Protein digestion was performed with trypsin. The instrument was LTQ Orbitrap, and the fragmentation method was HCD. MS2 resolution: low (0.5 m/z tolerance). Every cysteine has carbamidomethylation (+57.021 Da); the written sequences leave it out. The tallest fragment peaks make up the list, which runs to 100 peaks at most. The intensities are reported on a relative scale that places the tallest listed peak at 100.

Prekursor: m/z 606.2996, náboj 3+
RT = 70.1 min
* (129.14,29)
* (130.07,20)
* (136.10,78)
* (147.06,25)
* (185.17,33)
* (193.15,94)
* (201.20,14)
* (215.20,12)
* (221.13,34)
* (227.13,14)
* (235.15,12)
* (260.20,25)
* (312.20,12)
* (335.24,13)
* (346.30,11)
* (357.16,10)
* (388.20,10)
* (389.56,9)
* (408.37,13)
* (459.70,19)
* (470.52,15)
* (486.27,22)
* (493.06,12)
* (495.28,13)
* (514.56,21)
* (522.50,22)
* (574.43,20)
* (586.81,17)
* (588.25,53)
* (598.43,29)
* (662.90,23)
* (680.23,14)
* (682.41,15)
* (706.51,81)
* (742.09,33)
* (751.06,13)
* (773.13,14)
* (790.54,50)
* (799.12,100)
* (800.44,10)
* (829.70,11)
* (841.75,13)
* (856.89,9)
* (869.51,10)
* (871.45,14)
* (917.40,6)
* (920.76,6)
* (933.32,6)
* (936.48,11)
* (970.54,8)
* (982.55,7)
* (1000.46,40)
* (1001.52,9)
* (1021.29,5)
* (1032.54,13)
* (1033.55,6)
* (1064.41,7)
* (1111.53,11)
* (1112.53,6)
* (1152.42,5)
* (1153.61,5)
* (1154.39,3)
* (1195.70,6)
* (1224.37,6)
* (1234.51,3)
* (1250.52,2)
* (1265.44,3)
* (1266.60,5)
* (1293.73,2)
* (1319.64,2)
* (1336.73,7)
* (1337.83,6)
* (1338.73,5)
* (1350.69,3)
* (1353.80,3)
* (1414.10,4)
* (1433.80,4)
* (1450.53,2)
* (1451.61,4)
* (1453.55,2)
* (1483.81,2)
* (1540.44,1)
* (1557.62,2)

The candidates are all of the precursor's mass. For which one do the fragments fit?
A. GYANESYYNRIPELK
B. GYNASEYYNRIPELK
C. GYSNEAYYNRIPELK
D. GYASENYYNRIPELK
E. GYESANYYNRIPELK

B.

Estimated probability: 99%
Fragment matches:
ion	m/z
y1-H2O	129.14
immonium Y	136.10
y1	147.06
a2	193.15
b2	221.13
y2	260.20
b3	335.24
b4-H2O	388.20
y4	486.27
b5	493.06
y12^3+	495.28
y9^2+	598.43
y10^2+	662.90
y11^2+	706.51
y12^2+	742.09
y13^2+	799.12
y7	869.51
y14-H2O^2+	871.45
y8	1032.54
y8 iso1	1033.55
y9	1195.70
b13	1557.62